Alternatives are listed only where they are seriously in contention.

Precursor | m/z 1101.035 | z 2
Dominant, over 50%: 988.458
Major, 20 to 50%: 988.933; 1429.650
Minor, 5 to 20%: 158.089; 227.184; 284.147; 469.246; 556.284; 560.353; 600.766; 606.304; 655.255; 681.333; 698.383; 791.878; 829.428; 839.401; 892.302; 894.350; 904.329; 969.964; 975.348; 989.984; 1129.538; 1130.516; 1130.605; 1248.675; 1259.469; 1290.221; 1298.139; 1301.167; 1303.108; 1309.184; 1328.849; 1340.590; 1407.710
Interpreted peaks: 698.383 = y5, 1429.650 = y12, 829.428 = b7
Sequence: LLPWFDGMLDADEEFFKK
Estimated confidence: about even, 60%
Precursor neutral mass: 2200.055 Da

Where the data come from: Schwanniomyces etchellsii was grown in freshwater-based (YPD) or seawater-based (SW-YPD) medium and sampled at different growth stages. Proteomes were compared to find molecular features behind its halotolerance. Peptides were produced with trypsin as the protease. For these measurements the instrument was TripleTOF 6600+.